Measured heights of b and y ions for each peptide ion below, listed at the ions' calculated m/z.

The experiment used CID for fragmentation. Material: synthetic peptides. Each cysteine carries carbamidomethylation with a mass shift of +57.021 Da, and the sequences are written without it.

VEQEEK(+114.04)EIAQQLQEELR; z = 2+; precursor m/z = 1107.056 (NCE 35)
<peaks>
> 417.246/0.12 y3
> 486.219/0.03 b4
> 546.288/0.22 y4
> 550.267/0.02 b8++
> 614.338/0.04 y10++
> 615.262/0.11 b5
> 674.347/0.38 y5
> 770.386/0.02 b12++
> 787.431/0.56 y6
> 799.928/0.11 y12++
> 834.415/0.01 b13++
> 857.400/0.29 b6
> 864.450/0.02 y13++
> 898.937/0.17 b14++
> 915.489/0.64 y7
> 928.971/0.08 y14++
> 963.458/0.01 b15++
> 986.443/0.27 b7
> 993.000/0.10 y15++
> 1043.548/0.83 y8
> 1057.522/0.06 y16++
> 1099.527/0.01 b8
> 1114.585/1.00 y9
> 1170.564/0.40 b9
> 1227.669/0.55 y10
> 1298.622/0.23 b10
> 1356.712/0.46 y11
> 1426.681/0.16 b11
> 1539.765/0.23 b12
> 1598.850/0.25 y12
> 1667.823/0.15 b13
> 1727.892/0.05 y13
> 1796.866/0.09 b14
> 1856.935/0.03 y14
> 1925.909/0.08 b15
</peaks>

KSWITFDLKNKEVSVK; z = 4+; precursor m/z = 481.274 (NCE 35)
<peaks>
> 147.113/0.03 y1
> 201.610/0.01 b3++
> 216.134/0.02 b2
> 246.181/0.06 y2
> 258.152/0.01 b4++
> 308.676/0.06 b5++
> 333.213/0.09 y3
> 345.213/0.02 y6++
> 348.885/0.77 y9+++
> 387.228/0.11 y10+++
> 402.214/0.10 b3
> 411.892/0.02 b10+++
> 432.282/0.16 y4
> 436.250/0.35 y11+++
> 439.724/0.02 b7++
> 454.591/0.10 b11+++
> 466.282/0.22 y8++
> 469.933/0.36 y12+++
> 496.266/0.01 b8++
> 497.605/0.08 b12+++
> 507.628/0.04 y13+++
> 515.298/0.22 b4
> 522.824/0.22 y9++
> 530.628/0.04 b13+++
> 560.313/0.05 b9++
> 561.324/0.11 y5
> 569.654/0.11 y14+++
> 580.338/0.45 y10++
> 592.661/0.10 b15+++
> 598.665/0.78 y15+++
> 616.345/0.15 b5
> 617.335/0.07 b10++
> 653.872/1.00 y11++
> 681.382/0.39 b11++
> 689.419/0.01 y6
> 704.396/0.35 y12++
> 745.904/0.01 b12++
> 760.938/0.36 y13++
> 763.414/0.02 b6
> 803.462/0.04 y7
> 853.977/0.01 y14++
> 878.441/0.12 b7
</peaks>

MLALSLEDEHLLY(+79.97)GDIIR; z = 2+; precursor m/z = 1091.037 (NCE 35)
<peaks>
> 316.169/0.02 b3
> 401.287/0.20 y3
> 429.253/0.02 b4
> 516.314/0.06 y4
> 573.336/0.19 y5
> 626.816/0.01 b11++
> 629.369/0.05 b6
> 683.358/0.02 b12++
> 758.412/0.05 b7
> 776.856/0.02 y12++
> 804.873/0.02 b13++
> 816.365/0.51 y6
> 833.398/0.13 y13++
> 873.439/0.10 b8
> 876.914/0.38 y14++
> 890.897/0.02 b15++
> 929.449/0.50 y7
> 933.456/0.34 y15++
> 947.439/0.05 b16++
> 968.974/0.21 y16++
> 1002.481/0.08 b9
> 1003.981/0.03 b17++
> 1025.516/0.09 y17++
> 1042.533/1.00 y8
> 1139.540/0.23 b10
> 1179.592/0.41 y9
> 1252.624/0.28 b11
> 1308.635/0.17 y10
> 1365.708/0.31 b12
> 1423.662/0.36 y11
> 1552.704/0.12 y12
> 1608.738/0.14 b13
> 1665.788/0.13 y13
> 1752.820/0.14 y14
> 1780.786/0.13 b15
> 1865.904/0.01 y15
> 1893.870/0.02 b16
</peaks>

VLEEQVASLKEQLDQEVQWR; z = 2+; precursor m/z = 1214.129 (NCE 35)
<peaks>
> 361.198/0.04 y2
> 471.245/0.03 b4
> 489.257/0.19 y3
> 588.325/0.25 y4
> 599.304/0.07 b5
> 613.835/0.02 b11++
> 698.372/0.08 b6
> 717.368/0.14 y5
> 729.870/0.02 y11++
> 769.409/0.08 b7
> 786.412/0.01 y12++
> 829.928/0.09 y13++
> 845.426/1.00 y6
> 856.441/0.06 b8
> 865.447/0.03 y14++
> 914.981/0.08 y15++
> 960.453/0.43 y7
> 969.525/0.14 b9
> 979.010/0.23 y16++
> 1034.034/0.02 b18++
> 1043.532/0.23 y17++
> 1073.537/0.33 y8
> 1097.620/0.05 b10
> 1108.053/0.11 y18++
> 1127.073/0.02 b19++
> 1164.595/0.01 y19++
> 1201.596/0.28 y9
> 1226.663/0.14 b11
> 1330.639/0.79 y10
> 1354.721/0.15 b12
> 1458.734/0.69 y11
> 1467.805/0.10 b13
> 1571.818/0.21 y12
> 1582.832/0.60 b14
> 1658.850/0.48 y13
> 1710.891/0.03 b15
> 1729.887/0.44 y14
> 1828.955/0.10 y15
> 1839.933/0.06 b16
> 1939.002/0.08 b17
> 1957.014/0.03 y16
</peaks>

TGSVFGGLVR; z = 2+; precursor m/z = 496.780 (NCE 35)
<peaks>
> 159.076/0.05 b2
> 175.119/0.05 y1
> 246.108/0.06 b3
> 274.187/0.05 y2
> 324.695/0.03 y6++
> 345.177/0.12 b4
> 387.271/0.06 y3
> 417.745/0.05 y8++
> 444.293/0.10 y4
> 446.256/0.03 y9++
> 501.314/0.23 y5
> 549.267/0.02 b6
> 606.288/0.19 b7
> 648.383/1.00 y6
> 719.372/0.06 b8
> 747.451/0.13 y7
> 818.441/0.04 b9
> 834.483/0.09 y8
> 891.505/0.01 y9
</peaks>

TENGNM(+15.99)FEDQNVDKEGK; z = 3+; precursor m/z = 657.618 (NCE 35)
<peaks>
> 231.098/0.07 b2
> 459.238/0.02 y8++
> 461.272/0.02 y4
> 516.751/0.02 y9++
> 576.299/0.01 y5
> 581.273/0.08 y10++
> 728.325/0.02 y12++
> 785.346/0.03 y13++
> 813.857/0.18 y14++
> 870.878/1.00 y15++
> 884.360/0.02 b15++
> 917.469/0.01 y8
> 935.400/0.02 y16++
</peaks>

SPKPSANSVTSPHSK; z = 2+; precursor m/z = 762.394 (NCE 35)
<peaks>
> 234.145/0.06 y2
> 313.187/0.15 b3
> 341.680/0.02 b7++
> 468.257/0.11 y4
> 497.272/0.01 b5
> 568.309/0.03 b6
> 645.826/0.09 b13++
> 656.336/0.02 y6
> 670.352/1.00 y13++
> 682.352/0.07 b7
> 755.405/0.04 y7
> 842.437/0.02 y8
> 868.452/0.03 b9
> 956.480/0.11 y9
> 1027.517/0.07 y10
> 1056.532/0.05 b11
> 1114.549/0.07 y11
> 1211.601/0.46 y12
> 1290.644/0.02 b13
> 1339.696/0.08 y13
</peaks>

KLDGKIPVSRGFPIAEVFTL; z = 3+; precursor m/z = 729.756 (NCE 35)
<peaks>
> 233.150/0.06 y2
> 357.213/0.02 b3
> 380.218/0.04 y3
> 479.286/0.01 y4
> 547.838/0.01 b10++
> 608.329/0.02 y5
> 649.883/0.09 b12++
> 655.414/0.03 b6
> 679.366/0.02 y6
> 718.401/0.02 y13++
> 754.951/0.09 b14++
> 790.470/0.09 b15++
> 854.991/0.44 b16++
> 889.503/0.02 y8
> 904.525/0.90 b17++
> 916.027/0.04 y17++
> 973.541/0.04 y18++
> 978.059/1.00 b18++
> 1028.583/0.15 b19++
> 1030.083/0.10 y19++
</peaks>

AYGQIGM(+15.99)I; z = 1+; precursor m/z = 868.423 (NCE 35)
<peaks>
> 279.137/0.06 y2
> 336.159/0.10 y3
> 420.188/0.16 b4
> 449.243/0.50 y4
> 533.272/0.66 b5
> 577.301/0.13 y5
> 590.293/0.22 b6
> 634.323/0.64 y6
> 737.329/1.00 b7
> 797.386/0.04 y7
</peaks>

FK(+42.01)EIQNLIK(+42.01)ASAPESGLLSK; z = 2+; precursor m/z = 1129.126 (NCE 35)
<peaks>
> 347.229/0.02 y3
> 447.224/0.06 b3
> 517.334/0.03 y5
> 560.308/0.05 b4
> 604.366/0.08 y6
> 688.366/0.03 b5
> 733.409/0.01 y7
> 785.446/0.05 y15++
> 802.409/0.03 b6
> 830.462/1.00 y8
> 899.473/0.05 b16++
> 901.499/0.45 y9
> 915.493/0.13 b7
> 970.539/0.03 y18++
> 988.531/0.66 y10
> 1012.557/0.09 b18++
> 1028.578/0.23 b8
> 1055.591/0.07 y19++
> 1056.073/0.04 b19++
> 1059.568/0.60 y11
> 1198.683/0.22 b9
> 1229.674/0.64 y12
> 1269.720/0.29 b10
> 1342.758/0.28 y13
> 1356.752/0.16 b11
> 1427.789/0.17 b12
> 1455.842/0.07 y14
> 1569.885/0.12 y15
> 1653.885/0.01 b14
> 1697.943/0.06 y16
> 1811.027/0.03 y17
> 1911.022/0.02 b17
> 1940.070/0.02 y18
</peaks>

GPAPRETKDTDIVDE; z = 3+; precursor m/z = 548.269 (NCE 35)
<peaks>
> 263.087/0.27 y2
> 362.156/0.03 y3
> 527.270/0.01 b10++
> 584.783/0.02 b11++
> 641.325/0.19 b12++
> 690.859/0.96 b13++
> 691.314/1.00 y6
> 709.363/0.06 b7
> 744.862/0.05 y13++
> 748.373/0.48 b14++
</peaks>

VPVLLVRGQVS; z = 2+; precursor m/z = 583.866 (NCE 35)
<peaks>
> 197.128/0.06 b2
> 205.118/0.05 y2
> 296.197/0.09 b3
> 389.271/0.02 b7++
> 390.198/0.04 y4
> 409.281/0.15 b4
> 436.272/0.02 y8++
> 481.811/0.71 b9++
> 485.806/0.07 y9++
> 522.365/0.26 b5
> 531.345/1.00 b10++
> 534.332/0.38 y10++
> 546.299/0.22 y5
> 621.433/0.10 b6
> 645.368/0.37 y6
> 758.452/0.34 y7
> 777.535/0.16 b7
> 834.556/0.02 b8
> 871.536/0.29 y8
> 962.615/0.27 b9
> 970.604/0.18 y9
> 1061.683/0.02 b10
> 1067.657/0.03 y10
</peaks>

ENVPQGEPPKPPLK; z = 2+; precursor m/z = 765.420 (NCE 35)
<peaks>
> 244.093/0.02 b2
> 343.161/0.04 b3
> 357.250/0.01 y3
> 454.302/0.24 y4
> 481.787/0.03 y9++
> 545.816/0.01 y10++
> 568.273/0.01 b5
> 594.343/1.00 y11++
> 625.294/0.02 b6
> 635.825/0.02 b12++
> 643.877/0.12 y12++
> 679.450/0.03 y6
> 692.367/0.02 b13++
> 700.898/0.05 y13++
> 754.337/0.17 b7
> 776.503/0.57 y7
> 851.389/0.02 b8
> 905.545/0.03 y8
> 962.567/0.13 y9
> 1076.537/0.07 b10
> 1187.678/0.23 y11
> 1383.727/0.02 b13
</peaks>

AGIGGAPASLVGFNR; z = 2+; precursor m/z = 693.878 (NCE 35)
<peaks>
> 289.162/0.02 y2
> 299.171/0.01 b4
> 356.193/0.01 b5
> 427.230/0.16 b6
> 436.230/0.02 y3
> 480.767/0.06 y9++
> 493.252/0.18 y4
> 573.307/0.04 y12++
> 592.320/0.09 y5
> 595.320/0.03 b8
> 629.849/0.06 y13++
> 705.404/0.04 y6
> 792.436/0.08 y7
> 795.436/0.03 b10
> 863.473/0.02 y8
> 894.504/0.08 b11
> 951.526/0.01 b12
> 960.526/1.00 y9
> 1031.563/0.05 y10
> 1088.585/0.06 y11
> 1098.594/0.02 b13
> 1145.606/0.06 y12
</peaks>